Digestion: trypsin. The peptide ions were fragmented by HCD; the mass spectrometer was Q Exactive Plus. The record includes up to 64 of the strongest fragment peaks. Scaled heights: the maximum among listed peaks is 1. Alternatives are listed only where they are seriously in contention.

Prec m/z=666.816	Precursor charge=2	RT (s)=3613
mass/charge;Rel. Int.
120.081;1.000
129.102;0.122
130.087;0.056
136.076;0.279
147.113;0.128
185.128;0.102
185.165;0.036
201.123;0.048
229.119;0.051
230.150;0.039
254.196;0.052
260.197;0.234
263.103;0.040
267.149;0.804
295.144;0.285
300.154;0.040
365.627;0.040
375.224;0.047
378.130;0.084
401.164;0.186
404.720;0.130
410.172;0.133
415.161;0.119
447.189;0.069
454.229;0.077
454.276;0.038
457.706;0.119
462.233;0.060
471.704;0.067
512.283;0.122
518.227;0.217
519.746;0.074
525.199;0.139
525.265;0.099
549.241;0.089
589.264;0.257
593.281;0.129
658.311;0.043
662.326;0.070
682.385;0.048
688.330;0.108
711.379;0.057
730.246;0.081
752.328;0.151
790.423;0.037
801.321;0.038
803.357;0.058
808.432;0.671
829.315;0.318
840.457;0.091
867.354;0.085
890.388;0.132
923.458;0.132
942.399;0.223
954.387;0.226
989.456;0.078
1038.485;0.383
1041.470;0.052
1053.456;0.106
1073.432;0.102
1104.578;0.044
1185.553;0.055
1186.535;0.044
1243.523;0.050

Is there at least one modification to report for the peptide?
None.

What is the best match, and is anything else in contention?
1. FFDDPAQHDLK [confident, 99%]

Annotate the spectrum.
147.113 [y1] | 260.197 [y2] | 375.224 [y3] | 512.283 [y4] | 711.379 [y6] | 808.432 [y7] | 404.720 [y7²⁺] | 923.458 [y8] | 462.233 [y8²⁺] | 1038.485 [y9] | 519.746 [y9²⁺] | 1185.553 [y10] | 593.281 [y10²⁺] | 295.144 [b2] | 410.172 [b3] | 525.199 [b4] | 1073.432 [b9] | 129.102 [y1-H2O] | 130.087 [y1-NH3] | 790.423 [y7-H2O] | 267.149 [a2] | 201.123 [int DL-CO] | 229.119 [int DL] | 263.103 [int FD] | 378.130 [int FDD] | 549.241 [int PAQHD] | 662.326 [int PAQHDL] | 120.081 [F immonium]

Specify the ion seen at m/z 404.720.
Assignment for m/z 404.720: y7²⁺, i.e. the last 7 residues (PAQHDLK), charge 2+.

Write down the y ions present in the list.
y1, y2, y3, y4, y6, y7, y8, y9 and y10.

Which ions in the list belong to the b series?
b2, b3, b4 and b9.